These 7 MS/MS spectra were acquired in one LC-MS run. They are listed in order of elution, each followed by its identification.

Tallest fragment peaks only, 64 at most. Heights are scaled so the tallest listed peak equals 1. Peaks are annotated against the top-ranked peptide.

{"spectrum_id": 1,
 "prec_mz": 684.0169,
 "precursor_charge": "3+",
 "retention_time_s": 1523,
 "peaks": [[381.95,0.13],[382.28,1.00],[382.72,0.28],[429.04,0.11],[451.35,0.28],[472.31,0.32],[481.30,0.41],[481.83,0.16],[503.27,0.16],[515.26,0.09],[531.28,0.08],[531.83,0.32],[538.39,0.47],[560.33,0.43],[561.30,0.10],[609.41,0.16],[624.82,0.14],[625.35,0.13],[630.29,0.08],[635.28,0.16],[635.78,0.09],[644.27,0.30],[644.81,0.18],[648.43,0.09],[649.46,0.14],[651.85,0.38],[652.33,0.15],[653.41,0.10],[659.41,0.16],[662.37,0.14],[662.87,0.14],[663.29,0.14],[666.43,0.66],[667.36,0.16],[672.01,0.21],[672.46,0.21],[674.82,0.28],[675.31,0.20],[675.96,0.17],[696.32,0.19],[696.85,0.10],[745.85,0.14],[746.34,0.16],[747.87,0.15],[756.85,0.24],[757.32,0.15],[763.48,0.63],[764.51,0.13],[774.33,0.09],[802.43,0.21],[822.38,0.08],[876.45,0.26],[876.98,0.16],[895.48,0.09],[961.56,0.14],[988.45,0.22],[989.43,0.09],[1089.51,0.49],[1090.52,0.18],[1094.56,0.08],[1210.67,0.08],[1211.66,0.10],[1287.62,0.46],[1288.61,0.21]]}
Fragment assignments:
m/z 451.35: y1 +K[TMTpro]
m/z 538.39: y2 +S
m/z 609.41: y3 +A
m/z 666.43: y4 +G
m/z 763.48: y5 +P
m/z 382.28: y5++
m/z 961.56: y7 +PT
m/z 481.30: y7++
m/z 531.83: y8++ +T
m/z 624.82: y10++ +GE
m/z 802.43: b8
m/z 988.45: b10 +GE
m/z 1089.51: b11 +T
m/z 1287.62: b13 +PT
m/z 644.27: b13++
m/z 756.85: b16++ +PGA
m/z 648.43: y4-H2O
m/z 649.46: y4-NH3
m/z 635.28: b13-H2O++
m/z 747.87: b16-H2O++
m/z 667.36: y4 13C
m/z 764.51: y5 13C
m/z 989.43: b10 13C
m/z 1090.52: b11 13C
m/z 1288.61: b13 13C
Candidate: TDRGGDSIGETPTPGASK[TMTpro]
Reliability: fairly confident, 90%
Theoretical neutral mass: 2049.0299 Da
Measured neutral mass: 2049.029 Da
Order not fixed by the main ion series: T1-I8, G9-E10, P12-T13

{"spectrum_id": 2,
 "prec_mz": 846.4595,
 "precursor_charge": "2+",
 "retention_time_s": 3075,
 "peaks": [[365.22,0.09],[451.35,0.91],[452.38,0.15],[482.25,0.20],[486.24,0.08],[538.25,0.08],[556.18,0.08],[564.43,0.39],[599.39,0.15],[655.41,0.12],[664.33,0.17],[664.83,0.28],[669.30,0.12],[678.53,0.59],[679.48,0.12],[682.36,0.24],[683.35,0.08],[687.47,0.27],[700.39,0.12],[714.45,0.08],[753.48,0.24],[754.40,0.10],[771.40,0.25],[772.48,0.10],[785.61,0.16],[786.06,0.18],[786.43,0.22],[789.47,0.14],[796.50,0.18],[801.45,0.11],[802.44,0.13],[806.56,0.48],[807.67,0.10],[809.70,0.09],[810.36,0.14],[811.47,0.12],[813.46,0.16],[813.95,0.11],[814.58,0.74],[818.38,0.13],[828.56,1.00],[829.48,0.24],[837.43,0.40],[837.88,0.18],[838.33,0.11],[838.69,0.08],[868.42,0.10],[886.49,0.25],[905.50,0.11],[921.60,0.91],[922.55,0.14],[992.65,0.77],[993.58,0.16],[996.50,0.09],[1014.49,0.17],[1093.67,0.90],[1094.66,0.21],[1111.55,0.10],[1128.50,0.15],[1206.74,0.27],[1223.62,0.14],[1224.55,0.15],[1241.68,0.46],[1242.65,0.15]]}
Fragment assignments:
m/z 451.35: y1 +K[TMTpro]
m/z 564.43: y2 +L
m/z 678.53: y3 +N
m/z 806.56: y4 +Q
m/z 921.60: y5 +D
m/z 992.65: y6 +A
m/z 1093.67: y7 +T
m/z 1206.74: y8 +L
m/z 486.24: b5
m/z 599.39: b6 +L
m/z 700.39: b7 +T
m/z 771.40: b8 +A
m/z 886.49: b9 +D
m/z 1014.49: b10 +Q
m/z 1128.50: b11 +N
m/z 1241.68: b12 +L
m/z 682.36: b7-H2O
m/z 753.48: b8-H2O
m/z 868.42: b9-H2O
m/z 996.50: b10-H2O
m/z 1111.55: b11-NH3
m/z 1223.62: b12-H2O
m/z 1224.55: b12-NH3
m/z 837.43: precursor-H2O++
m/z 452.38: y1 13C
m/z 679.48: y3 13C
m/z 754.40: b8-H2O 13C
m/z 772.48: b8 13C
m/z 807.67: y4 13C
m/z 922.55: y5 13C
m/z 993.58: y6 13C
m/z 1094.66: y7 13C
m/z 1242.65: b12 13C
Candidate: VGAEELTADQNLK[TMTpro]
Reliability: confident, 99%
Theoretical neutral mass: 1690.9062 Da
Measured neutral mass: 1690.904 Da
Order not fixed by the main ion series: V1-E5

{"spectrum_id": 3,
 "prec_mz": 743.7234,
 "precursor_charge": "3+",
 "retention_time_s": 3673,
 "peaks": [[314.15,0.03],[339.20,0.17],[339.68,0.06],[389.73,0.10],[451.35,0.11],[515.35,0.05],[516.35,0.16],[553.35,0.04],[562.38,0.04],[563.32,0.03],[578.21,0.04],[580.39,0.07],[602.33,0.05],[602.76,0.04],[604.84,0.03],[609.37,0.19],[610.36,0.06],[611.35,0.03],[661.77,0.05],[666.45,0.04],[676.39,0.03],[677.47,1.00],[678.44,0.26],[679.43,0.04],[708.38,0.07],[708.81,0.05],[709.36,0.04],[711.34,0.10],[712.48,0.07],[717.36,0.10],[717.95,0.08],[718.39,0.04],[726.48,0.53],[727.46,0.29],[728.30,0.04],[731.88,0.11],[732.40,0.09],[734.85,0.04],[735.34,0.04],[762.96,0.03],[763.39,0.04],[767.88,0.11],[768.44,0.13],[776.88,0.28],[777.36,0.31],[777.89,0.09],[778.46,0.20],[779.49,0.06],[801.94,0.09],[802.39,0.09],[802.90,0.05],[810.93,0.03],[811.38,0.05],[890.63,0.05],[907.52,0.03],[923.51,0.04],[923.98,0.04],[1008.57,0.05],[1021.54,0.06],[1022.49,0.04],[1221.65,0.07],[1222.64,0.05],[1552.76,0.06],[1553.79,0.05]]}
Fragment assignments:
m/z 451.35: y1 +K[TMTpro]
m/z 580.39: y2 +E
m/z 677.47: y3 +P
m/z 339.20: y3++
m/z 778.46: y4 +T
m/z 389.73: y4++
m/z 907.52: y5 +E
m/z 1008.57: y6 +T
m/z 604.84: y8++ +TV
m/z 810.93: y12++
m/z 609.37: b6
m/z 1021.54: b10
m/z 1221.65: b12 +TV
m/z 661.77: b13++ +T
m/z 726.48: b14++ +E
m/z 1552.76: b15 +T
m/z 777.36: b15++
m/z 801.94: y12-H2O++
m/z 923.51: y15-H2O++
m/z 602.33: b12-H2O++
m/z 717.36: b14-H2O++
m/z 767.88: b15-H2O++
m/z 610.36: b6 13C
m/z 779.49: y4 13C
m/z 1022.49: b10 13C
m/z 1222.64: b12 13C
m/z 1553.79: b15 13C
Candidate: DHLSGVPTDVTVTETPEK[TMTpro]
Reliability: fairly confident, 90%
Theoretical neutral mass: 2228.1497 Da
Measured neutral mass: 2228.148 Da
Order not fixed by the main ion series: D1-V6, P7-V10, T11-V12

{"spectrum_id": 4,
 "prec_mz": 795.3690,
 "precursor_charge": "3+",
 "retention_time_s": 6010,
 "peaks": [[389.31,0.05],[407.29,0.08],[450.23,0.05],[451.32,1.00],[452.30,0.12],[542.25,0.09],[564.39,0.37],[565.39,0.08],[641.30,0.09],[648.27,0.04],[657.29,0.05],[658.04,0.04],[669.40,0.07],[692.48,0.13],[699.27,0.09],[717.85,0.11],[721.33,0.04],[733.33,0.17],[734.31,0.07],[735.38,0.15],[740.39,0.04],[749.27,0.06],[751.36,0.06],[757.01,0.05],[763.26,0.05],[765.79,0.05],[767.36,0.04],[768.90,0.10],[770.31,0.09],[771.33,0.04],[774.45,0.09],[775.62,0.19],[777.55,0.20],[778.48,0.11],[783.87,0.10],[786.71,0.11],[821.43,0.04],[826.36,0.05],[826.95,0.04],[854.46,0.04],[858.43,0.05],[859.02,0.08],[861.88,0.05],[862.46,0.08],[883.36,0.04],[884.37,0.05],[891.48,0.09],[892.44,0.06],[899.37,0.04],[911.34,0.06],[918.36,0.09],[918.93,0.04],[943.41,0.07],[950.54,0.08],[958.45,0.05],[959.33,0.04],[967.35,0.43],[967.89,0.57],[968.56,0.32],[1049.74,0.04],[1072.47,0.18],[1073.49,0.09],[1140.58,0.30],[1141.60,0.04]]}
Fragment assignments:
m/z 451.32: y1 +K[TMTpro]
m/z 564.39: y2 +I
m/z 692.48: y3 +Q
m/z 721.33: y9++
m/z 826.36: y11++ +PL
m/z 883.36: y12++ +N
m/z 733.33: b3 +[TMTpro]-S[Phospho]FN
m/z 943.41: b5 +PL
m/z 1072.47: b6 +E
m/z 967.89: b13++
m/z 950.54: y5-NH3
m/z 768.90: y10-H2O++
m/z 717.85: b10-H3PO4++
m/z 861.88: b12-H3PO4++
m/z 918.36: b13-H3PO4++
m/z 452.30: y1 13C
m/z 565.39: y2 13C
m/z 734.31: b3 13C
m/z 1073.49: b6 13C
Candidate: [TMTpro]-S[Phospho]FNPLEDDDDC[Carbamidomethyl]QIK[TMTpro]
Reliability: fairly confident, 90%
Theoretical neutral mass: 2383.0900 Da
Measured neutral mass: 2383.085 Da
Order not fixed by the main ion series: S1-F2, P4-L5, D7-C11

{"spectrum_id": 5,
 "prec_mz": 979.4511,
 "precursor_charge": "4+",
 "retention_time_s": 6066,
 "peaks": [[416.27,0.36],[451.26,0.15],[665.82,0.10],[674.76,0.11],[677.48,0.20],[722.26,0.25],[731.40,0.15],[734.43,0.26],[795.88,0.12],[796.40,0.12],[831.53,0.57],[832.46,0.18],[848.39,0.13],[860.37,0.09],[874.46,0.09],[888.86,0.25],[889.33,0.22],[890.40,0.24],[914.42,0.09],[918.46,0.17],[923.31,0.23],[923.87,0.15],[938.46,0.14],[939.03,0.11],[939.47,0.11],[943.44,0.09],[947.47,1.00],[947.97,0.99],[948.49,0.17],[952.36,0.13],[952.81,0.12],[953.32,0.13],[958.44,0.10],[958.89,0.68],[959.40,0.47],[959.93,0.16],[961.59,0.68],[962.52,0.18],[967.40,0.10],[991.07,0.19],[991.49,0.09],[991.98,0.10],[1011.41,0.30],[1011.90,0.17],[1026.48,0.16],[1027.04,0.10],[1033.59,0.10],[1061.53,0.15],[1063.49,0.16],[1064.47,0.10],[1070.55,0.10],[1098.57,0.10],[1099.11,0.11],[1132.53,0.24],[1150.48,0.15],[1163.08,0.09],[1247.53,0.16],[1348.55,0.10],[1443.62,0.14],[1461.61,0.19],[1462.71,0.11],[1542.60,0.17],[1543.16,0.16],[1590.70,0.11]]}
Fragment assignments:
m/z 451.26: y1 +K[TMTpro]
m/z 677.48: y3 +PE
m/z 734.43: y4 +G
m/z 831.53: y5 +P
m/z 416.27: y5++
m/z 918.46: y6 +S
m/z 1033.59: y7 +D
m/z 848.39: y13++
m/z 947.47: y15++ +PT
m/z 991.07: y16++ +S
m/z 1026.48: y17++ +A
m/z 1098.57: y19++ +GS
m/z 1163.08: y20++ +E
m/z 914.42: b5
m/z 1132.53: b7 +M[Oxidation]A
m/z 1247.53: b8 +D
m/z 1348.55: b9 +T
m/z 1461.61: b10 +L
m/z 1590.70: b11 +E
m/z 1011.90: b16++
m/z 1543.16: b26++
m/z 1443.62: b10-H2O
m/z 958.89: b15-H2O++
m/z 832.46: y5 13C
m/z 1462.71: b10 13C
Candidate: [TMTpro]-ALS[Phospho]EEM[Oxidation]ADTLEEGSASPTSPDYSLDSPGPEK[TMTpro]
Reliability: fairly confident, 90%
Theoretical neutral mass: 3913.7837 Da
Measured neutral mass: 3913.775 Da
Order not fixed by the main ion series: A1-E5, M6-A7, G13-S14, P17-T18, S19-L24, P29-E30

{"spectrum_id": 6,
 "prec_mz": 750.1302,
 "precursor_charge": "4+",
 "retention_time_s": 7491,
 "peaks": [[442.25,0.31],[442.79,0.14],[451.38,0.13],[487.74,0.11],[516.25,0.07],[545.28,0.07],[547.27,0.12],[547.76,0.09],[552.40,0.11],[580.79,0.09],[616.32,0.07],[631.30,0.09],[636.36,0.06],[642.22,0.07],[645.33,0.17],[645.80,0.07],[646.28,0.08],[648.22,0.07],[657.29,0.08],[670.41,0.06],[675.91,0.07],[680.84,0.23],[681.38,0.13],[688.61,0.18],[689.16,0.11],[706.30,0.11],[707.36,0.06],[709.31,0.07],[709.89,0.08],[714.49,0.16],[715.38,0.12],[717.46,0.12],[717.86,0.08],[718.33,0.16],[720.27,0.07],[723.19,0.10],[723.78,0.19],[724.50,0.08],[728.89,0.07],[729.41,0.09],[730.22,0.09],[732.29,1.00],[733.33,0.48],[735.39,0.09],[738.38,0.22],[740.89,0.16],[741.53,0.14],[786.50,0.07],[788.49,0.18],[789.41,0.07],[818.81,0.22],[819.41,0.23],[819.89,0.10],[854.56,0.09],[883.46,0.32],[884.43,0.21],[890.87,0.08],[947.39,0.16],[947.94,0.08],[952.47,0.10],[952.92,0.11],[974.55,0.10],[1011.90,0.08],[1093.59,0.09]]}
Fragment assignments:
m/z 689.16: y7
m/z 786.50: y8 +P
m/z 883.46: y9 +P
m/z 442.25: y9++
m/z 1093.59: y11 +PL
m/z 819.41: y16++
m/z 854.56: y17++ +A
m/z 947.39: y19++ +GE
m/z 1011.90: y20++ +E
m/z 717.46: b4
m/z 788.49: b5 +A
m/z 974.55: b7 +GE
m/z 952.47: b16++
m/z 789.41: b5 13C
m/z 884.43: y9 13C
Candidate: [TMTpro]-LLDAAGEEGEAGDEELPLPPGDVGVSR with an M+1 precursor
Reliability: fairly confident, 90%
Theoretical neutral mass: 2995.4947 Da
Measured neutral mass: 2996.492 Da (M+1 peak)
Order not fixed by the main ion series: L1-A4, G6-E7, G9-E10, G12-L16, P17-L18, G21-R27

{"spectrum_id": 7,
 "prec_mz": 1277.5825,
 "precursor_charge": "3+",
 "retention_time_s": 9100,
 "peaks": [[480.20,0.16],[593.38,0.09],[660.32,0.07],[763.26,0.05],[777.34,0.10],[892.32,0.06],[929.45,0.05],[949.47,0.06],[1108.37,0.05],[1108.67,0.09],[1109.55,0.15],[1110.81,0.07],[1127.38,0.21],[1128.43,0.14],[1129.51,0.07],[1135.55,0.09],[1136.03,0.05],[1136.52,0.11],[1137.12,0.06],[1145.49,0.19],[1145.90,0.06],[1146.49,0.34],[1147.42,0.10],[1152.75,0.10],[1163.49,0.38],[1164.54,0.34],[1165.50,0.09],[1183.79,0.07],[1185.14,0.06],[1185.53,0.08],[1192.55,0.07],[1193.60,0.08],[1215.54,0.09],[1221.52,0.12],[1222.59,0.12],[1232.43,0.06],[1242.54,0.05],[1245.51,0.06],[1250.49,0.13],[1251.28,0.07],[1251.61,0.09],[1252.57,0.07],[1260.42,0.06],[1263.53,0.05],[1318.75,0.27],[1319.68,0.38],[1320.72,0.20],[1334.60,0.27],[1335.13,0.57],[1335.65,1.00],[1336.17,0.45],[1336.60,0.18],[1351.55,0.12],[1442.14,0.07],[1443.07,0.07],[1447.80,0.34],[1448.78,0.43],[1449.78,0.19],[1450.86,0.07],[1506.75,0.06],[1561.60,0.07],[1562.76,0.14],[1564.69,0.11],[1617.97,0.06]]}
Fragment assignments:
m/z 480.20: y4
m/z 593.38: y5 +I
m/z 777.34: y7 +AI
m/z 892.32: y8 +D
m/z 1108.67: y10 +SE
m/z 1221.52: y11 +L
m/z 1318.75: y12 +P
m/z 1447.80: y13 +E
m/z 1617.97: y15 +GI
m/z 1185.14: y21++
m/z 1242.54: y22++ +D
m/z 1334.60: y24++ +SP
m/z 949.47: b9
m/z 1163.49: b11 +DV
m/z 1250.49: b12 +S
m/z 1561.60: b15 +PDV
m/z 1192.55: b22++
m/z 1145.49: b11-H2O
m/z 1146.49: b11-NH3
m/z 1232.43: b12-H2O
m/z 1222.59: a12
m/z 1135.55: y20++ or a11
m/z 1147.42: b11-NH3 13C
m/z 1164.54: b11 13C
Candidate: TSESITSNEDVSPDVC[Carbamidomethyl]DEFTGIEPLSEDAIITGFR
Reliability: fairly confident, 90%
Theoretical neutral mass: 3829.7364 Da
Measured neutral mass: 3829.726 Da
Order not fixed by the main ion series: T1-E9, D10-V11, C16-T20, G21-I22, S26-E27, A29-I30, T32-R35

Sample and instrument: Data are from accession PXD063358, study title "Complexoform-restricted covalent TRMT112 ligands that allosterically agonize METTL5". The sample was taken from Homo sapiens. Proteins were cut into peptides with trypsin. Precursor fragmentation: CID. Fragment masses are of low resolution, good to about 0.5 m/z.